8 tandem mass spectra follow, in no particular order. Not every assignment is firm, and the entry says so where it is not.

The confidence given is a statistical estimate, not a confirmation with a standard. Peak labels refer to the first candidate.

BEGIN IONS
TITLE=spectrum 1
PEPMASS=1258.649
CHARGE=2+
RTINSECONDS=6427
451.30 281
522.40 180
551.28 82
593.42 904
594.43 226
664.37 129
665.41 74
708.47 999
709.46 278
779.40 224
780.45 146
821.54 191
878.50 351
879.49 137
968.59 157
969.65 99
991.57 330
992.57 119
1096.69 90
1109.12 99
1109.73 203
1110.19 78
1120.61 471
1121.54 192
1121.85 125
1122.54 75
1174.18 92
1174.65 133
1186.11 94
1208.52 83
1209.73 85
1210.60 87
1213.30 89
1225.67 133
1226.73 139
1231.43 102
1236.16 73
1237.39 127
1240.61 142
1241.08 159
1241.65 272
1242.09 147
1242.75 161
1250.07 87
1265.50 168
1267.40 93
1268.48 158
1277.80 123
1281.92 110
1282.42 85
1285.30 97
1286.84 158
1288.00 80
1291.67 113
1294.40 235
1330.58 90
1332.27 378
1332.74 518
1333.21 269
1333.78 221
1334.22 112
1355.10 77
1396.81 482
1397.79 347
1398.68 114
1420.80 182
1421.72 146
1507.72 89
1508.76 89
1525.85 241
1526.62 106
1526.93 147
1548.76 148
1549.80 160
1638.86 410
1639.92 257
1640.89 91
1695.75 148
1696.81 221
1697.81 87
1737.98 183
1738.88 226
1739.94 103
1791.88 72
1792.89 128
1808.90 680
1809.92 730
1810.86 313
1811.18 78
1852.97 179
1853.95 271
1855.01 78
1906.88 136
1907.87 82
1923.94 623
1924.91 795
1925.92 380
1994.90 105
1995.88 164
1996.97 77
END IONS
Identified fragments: y1 +K(itraq8) at 451.30 | y2 +A at 522.40 | y8 at 1226.73 | y10 +GN at 1397.79 | y13 +VLE at 1738.88 | y14 +N at 1852.97 | y17(2+) +HNI at 1109.12 | b5 at 551.28 | b6 +I at 664.37 | b18 at 1994.90 | y8-NH3 at 1209.73 | b6 iso1 at 665.41 | y10 iso1 at 1398.68 | y13 iso1 at 1739.94
ID: LGEHNINVLEGNEQFVNSAK(itraq8), 90%
Modifications: an iTRAQ 8-plex tag on K20
Cleavages seen: 8 of 19
Residues whose order the peaks leave open: L1-E3, H4-N5, V8-E10, G11-N12, E13-S18

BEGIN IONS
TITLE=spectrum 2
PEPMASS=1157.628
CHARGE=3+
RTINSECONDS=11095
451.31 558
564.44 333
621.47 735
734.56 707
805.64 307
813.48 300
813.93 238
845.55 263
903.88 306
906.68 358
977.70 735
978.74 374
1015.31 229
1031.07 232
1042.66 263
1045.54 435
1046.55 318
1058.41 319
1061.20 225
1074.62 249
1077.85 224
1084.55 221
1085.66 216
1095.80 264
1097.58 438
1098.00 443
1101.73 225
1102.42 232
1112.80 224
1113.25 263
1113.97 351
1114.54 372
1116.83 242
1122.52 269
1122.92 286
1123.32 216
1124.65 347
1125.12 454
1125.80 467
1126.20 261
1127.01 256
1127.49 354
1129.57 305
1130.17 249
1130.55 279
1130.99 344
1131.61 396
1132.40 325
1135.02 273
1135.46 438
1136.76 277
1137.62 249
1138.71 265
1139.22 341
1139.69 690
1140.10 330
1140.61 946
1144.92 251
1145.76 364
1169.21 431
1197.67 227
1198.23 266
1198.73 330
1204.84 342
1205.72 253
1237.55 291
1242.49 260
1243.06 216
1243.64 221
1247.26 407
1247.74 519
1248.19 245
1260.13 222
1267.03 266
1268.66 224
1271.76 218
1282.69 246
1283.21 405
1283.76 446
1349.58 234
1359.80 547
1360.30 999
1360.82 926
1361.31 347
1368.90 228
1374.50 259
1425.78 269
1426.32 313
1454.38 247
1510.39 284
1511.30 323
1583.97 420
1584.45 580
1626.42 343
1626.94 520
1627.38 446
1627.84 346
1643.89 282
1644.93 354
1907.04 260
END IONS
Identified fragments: y1 +K(itraq8) at 451.31 | y2 +L at 564.44 | y3 +G at 621.47 | y4 +L at 734.56 | y5 +A at 805.64 | y6 +T at 906.68 | y7 +A at 977.70 | y10 +GAV at 1204.84 | y28(2+) at 1511.30 | b6 at 845.55 | b8 +TV at 1045.54 | b14 at 1643.89 | b15(2+) +Y at 903.88 | b22(2+) at 1197.67 | b23(2+) +V at 1247.26 | b24(2+) +A at 1282.69 | b26(2+) +TA at 1368.90 | b29(2+) +LGL at 1510.39 | b10-H2O at 1283.76 | b14-NH3 at 1626.94 | b20-H2O(2+) at 1124.65 | b26-H2O(2+) at 1359.80 | y7 iso1 at 978.74 | b8 iso1 at 1046.55 | y10 iso1 at 1205.72 | b14 iso1 at 1644.93
ID: (itraq8)-SGDAPITVQQLGTAYVSATTGAVATALGLK(itraq8) at M+1, 40% or (itraq8)-SGDAPITVQQ(deam)LGTAYVSATTGAVATALGLK(itraq8), 10% or (itraq8)-SGDAPITVQ(deam)QLGTAYVSATTGAVATALGLK(itraq8), 10%

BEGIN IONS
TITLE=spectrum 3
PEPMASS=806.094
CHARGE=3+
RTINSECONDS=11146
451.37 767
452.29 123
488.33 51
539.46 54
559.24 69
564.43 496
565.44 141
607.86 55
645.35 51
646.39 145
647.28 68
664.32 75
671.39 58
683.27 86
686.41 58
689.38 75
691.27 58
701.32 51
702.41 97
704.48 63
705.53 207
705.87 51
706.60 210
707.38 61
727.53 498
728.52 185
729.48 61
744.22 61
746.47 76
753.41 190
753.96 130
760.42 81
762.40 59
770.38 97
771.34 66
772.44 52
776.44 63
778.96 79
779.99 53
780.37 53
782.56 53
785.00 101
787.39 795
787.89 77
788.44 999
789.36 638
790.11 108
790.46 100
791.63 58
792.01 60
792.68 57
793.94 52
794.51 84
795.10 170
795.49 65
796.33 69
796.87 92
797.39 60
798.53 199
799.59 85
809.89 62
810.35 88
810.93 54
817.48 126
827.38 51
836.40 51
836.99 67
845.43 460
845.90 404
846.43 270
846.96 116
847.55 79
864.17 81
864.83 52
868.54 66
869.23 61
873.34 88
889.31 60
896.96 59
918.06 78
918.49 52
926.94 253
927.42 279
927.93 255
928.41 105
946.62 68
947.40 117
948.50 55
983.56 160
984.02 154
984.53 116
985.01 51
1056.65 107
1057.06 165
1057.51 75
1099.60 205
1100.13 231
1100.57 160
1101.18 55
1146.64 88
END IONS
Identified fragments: y1 +K(itraq8) at 451.37 | y2 +L at 564.43 | y3 +Y at 727.53 | y4 +A at 798.53 | b7 at 817.48 | b10 +ESL at 1146.64 | b13(2+) +TEE at 753.41 | b15(2+) +LA at 845.43 | b16(2+) +Y at 926.94 | b17(2+) +L at 983.56 | y1 iso1 at 452.29 | y2 iso1 at 565.44 | y3 iso1 at 728.52 | y4 iso1 at 799.59
ID: ADLEM(ox)QIESLTEELAYLK(itraq8), 90%
Modifications: oxidation on M5 and an iTRAQ 8-plex tag on K18
Cleavages seen: 7 of 17
Residues whose order the peaks leave open: A1-I7, E8-L10, T11-E13

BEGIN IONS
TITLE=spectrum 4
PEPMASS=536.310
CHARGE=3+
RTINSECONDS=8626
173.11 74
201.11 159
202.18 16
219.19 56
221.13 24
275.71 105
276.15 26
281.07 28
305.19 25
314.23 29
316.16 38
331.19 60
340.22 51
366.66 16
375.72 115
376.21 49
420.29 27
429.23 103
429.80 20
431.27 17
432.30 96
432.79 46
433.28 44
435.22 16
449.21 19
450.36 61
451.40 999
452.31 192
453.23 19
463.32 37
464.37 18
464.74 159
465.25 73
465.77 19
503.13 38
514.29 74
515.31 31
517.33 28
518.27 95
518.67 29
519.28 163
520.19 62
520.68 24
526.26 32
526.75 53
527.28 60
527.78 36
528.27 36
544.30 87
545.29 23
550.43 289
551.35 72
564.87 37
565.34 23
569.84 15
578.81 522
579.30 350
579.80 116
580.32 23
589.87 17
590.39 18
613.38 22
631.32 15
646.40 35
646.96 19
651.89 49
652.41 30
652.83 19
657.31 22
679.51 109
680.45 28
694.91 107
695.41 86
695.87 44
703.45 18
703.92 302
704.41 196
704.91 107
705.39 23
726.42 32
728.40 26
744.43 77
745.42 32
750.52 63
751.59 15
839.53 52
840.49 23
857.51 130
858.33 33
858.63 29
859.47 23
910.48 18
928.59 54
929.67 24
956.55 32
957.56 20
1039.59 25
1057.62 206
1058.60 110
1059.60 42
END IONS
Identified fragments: y1 +K(itraq8) at 451.40 | y2 +V at 550.43 | y2(2+) at 275.71 | y3 +E at 679.51 | y4 +A at 750.52 | y4(2+) at 375.72 | y5(2+) +I at 432.30 | y9(2+) at 646.40 | y10(2+) +D at 703.92 | b2 +SL at 201.11 | b4 +DL at 429.23 | b5 +D at 544.30 | b6 +S at 631.32 | b7 +I at 744.43 | b8 +I at 857.51 | b9 +A at 928.59 | b9(2+) at 464.74 | b10 +E at 1057.62 | b11(2+) +V at 578.81 | y10-H2O(2+) at 694.91 | b5-H2O at 526.26 | b7-H2O at 726.42 | b8-H2O at 839.53 | b10-H2O at 1039.59 | y1 iso1 at 452.31 | b5 iso1 at 545.29 | y2 iso1 at 551.35 | y3 iso1 at 680.45 | b7 iso1 at 745.42 | y4 iso1 at 751.59 | b8-H2O iso1 at 840.49 | b8 iso1 at 858.33 | b9 iso1 at 929.67 | b10 iso1 at 1058.60
ID: SLDLDSIIAEVK(itraq8), 99%
Modifications: an iTRAQ 8-plex tag on K12
Cleavages seen: 10 of 11
Residues whose order the peaks leave open: S1-L2

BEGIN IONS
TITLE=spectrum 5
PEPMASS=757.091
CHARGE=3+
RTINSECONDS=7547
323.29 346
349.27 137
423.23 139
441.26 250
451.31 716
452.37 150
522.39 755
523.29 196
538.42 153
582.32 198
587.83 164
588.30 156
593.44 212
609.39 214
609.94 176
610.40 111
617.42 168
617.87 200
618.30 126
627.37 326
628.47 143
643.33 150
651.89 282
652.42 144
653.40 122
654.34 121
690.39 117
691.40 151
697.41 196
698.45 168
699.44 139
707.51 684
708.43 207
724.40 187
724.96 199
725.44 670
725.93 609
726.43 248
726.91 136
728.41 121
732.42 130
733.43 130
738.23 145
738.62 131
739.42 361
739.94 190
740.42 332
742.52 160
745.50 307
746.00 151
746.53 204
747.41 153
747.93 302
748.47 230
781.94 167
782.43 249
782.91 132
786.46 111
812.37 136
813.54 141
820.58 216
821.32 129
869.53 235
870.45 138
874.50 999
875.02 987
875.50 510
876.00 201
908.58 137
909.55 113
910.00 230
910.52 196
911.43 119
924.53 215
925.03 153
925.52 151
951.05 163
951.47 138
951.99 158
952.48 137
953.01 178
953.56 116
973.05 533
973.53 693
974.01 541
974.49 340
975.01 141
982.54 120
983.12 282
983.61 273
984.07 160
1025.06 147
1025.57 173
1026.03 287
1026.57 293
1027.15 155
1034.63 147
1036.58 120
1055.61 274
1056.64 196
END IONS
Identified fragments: y1 +K(itraq8) at 451.31 | y2 +A at 522.39 | y3 +A at 593.44 | y4 +N at 707.51 | y5 +I at 820.58 | b4 at 745.50 | b8(2+) at 587.83 | b9(2+) +Q at 651.89 | b10(2+) +F at 725.44 | b11(2+) +I at 781.94 | b14(2+) +NAA at 910.00 | b5 or b13(2+) at 874.50 | y1 iso1 at 452.37 | y4 iso1 at 708.43
ID: (itraq8)-IDVLEGNEQFINAAK(itraq8), 90%
Modifications: an iTRAQ 8-plex tag on the N-terminus and an iTRAQ 8-plex tag on K15
Cleavages seen: 8 of 14
Residues whose order the peaks leave open: I1-L4, E5-E8

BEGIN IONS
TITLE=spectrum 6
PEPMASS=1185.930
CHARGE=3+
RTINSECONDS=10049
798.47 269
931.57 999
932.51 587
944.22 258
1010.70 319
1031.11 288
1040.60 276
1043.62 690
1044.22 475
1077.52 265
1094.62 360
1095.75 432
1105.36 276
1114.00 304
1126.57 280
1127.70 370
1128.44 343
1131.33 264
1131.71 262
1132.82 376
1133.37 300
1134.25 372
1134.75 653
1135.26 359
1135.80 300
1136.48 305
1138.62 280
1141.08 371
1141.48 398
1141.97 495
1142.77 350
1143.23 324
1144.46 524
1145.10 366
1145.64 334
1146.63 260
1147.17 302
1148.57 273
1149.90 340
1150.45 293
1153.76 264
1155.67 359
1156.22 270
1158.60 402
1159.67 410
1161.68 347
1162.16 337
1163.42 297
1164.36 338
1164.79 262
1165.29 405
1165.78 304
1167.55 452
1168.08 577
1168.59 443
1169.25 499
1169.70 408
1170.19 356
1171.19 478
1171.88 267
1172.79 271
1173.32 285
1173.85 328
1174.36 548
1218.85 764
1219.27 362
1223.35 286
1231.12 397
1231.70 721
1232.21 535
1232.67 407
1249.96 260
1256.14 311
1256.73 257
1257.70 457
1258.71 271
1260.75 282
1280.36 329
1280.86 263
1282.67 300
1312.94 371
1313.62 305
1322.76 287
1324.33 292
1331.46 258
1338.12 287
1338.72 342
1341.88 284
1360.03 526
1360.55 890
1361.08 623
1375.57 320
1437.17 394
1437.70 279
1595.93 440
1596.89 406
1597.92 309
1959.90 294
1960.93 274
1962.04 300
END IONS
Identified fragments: y5 at 931.57 | y6 +Y at 1094.62 | y7 +Y at 1257.70 | y10 +PLQ at 1595.93 | y10(2+) at 798.47 | b7 at 1127.70 | b15 at 1959.90 | b18(2+) +PLQ at 1149.90 | b19(2+) +Y at 1231.12 | b20(2+) +Y at 1312.94 | y6-NH3 at 1077.52 | y5 iso1 at 932.51 | y7 iso1 at 1258.71 | y10 iso1 at 1596.89 | b15 iso1 at 1960.93
ID: (itraq8)-VGNIEYFGMGGYYGFPLQYYPYYGK(itraq8) at M+1, 55% or (itraq8)-VGN(deam)IEYFGMGGYYGFPLQYYPYYGK(itraq8), 5%
The extra dalton could be deamidation or an isotope peak.

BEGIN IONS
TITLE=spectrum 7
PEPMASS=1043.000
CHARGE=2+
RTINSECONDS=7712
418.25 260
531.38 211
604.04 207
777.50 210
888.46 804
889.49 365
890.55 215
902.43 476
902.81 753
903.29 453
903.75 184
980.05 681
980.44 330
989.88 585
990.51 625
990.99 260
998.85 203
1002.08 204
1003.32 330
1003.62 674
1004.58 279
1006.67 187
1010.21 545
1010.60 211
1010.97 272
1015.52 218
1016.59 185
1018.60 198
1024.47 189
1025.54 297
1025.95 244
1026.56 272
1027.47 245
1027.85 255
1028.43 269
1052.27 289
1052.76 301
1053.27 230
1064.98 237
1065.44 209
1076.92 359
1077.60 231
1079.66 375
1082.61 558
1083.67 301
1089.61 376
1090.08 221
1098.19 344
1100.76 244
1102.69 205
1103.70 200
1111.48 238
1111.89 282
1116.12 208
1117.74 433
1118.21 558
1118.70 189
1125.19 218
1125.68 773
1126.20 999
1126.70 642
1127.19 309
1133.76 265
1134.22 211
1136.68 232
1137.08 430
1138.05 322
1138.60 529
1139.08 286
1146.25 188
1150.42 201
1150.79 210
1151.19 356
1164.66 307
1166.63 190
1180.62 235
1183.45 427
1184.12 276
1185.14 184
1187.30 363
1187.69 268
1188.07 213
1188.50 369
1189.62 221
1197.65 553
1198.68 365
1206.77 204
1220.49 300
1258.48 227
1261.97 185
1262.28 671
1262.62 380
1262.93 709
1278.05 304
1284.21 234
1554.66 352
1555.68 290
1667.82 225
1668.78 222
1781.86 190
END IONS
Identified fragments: no ion series assigned
ID: no confident match

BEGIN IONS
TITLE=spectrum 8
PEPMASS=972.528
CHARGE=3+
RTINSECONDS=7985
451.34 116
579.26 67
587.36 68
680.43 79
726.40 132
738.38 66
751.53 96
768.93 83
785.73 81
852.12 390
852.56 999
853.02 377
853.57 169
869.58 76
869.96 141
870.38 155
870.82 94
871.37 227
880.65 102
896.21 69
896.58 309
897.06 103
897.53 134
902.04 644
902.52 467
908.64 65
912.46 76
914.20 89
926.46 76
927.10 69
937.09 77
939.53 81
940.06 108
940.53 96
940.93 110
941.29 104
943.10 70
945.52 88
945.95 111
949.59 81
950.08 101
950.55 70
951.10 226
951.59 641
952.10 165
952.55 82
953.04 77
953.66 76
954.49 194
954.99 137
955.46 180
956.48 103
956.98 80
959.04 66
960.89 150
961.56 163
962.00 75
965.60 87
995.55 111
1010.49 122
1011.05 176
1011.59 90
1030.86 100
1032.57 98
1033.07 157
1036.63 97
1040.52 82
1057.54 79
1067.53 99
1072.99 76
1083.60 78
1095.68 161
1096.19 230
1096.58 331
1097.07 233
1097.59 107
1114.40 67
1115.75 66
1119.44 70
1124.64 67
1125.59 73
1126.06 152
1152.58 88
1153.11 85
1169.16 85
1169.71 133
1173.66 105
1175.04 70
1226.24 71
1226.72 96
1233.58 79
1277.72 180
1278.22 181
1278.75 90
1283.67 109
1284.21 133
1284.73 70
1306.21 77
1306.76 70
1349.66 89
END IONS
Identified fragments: y1 +K(itraq8) at 451.34 | y3 +TQ at 680.43 | y4 +A at 751.53 | y5 +T at 852.56 | y6 +I at 965.60 | y7 +A at 1036.63 | y8 +H at 1173.66 | y8(2+) at 587.36 | y17(2+) at 1067.53 | y18(2+) +G at 1095.68 | y20(2+) +NF at 1226.24 | y21(2+) +D at 1283.67 | y22(3+) +H at 902.04 | b6 at 726.40 | b9 +GIV at 995.55 | b10 +E at 1124.64 | b17(2+) at 940.53 | b19(2+) +AI at 1032.57 | a10 at 1096.58 | b8 or y14(2+) at 896.58 | b22(2+) or y19(2+) at 1169.16
ID: VIHDNFGIVEGLM(ox)TTVHAITATQK(itraq8), 99%
Modifications: oxidation on M13 and an iTRAQ 8-plex tag on K24
Cleavages seen: 14 of 23
Residues whose order the peaks leave open: V1-I2, N5-F6, I8-V9, G11-V16, T22-Q23

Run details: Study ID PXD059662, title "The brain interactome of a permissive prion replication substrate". The sample originates from Mus musculus. Transcardiac 2% formaldehyde perfusion crosslinking; brain lysate immunoprecipitation with anti-PrP Fab (HuM-D18) beads; acid elution, TCEP reduction, 4-vinylpyridine alkylation, trypsin digestion, iTRAQ 8-plex labelling, C18 cleanup; LC-MS/MS on Orbitrap Fusion. Conditions of this sample: material: brain; treatment: in vivo formaldehyde crosslinking (transcardiac perfusion); extract: anti-PrP immunoprecipitation eluate (HuM-D18 Fab), tryptic peptides. Cleavage enzyme: trypsin. Run on Orbitrap Fusion, fragmented with CID. MS2 resolution: low (0.5 m/z tolerance).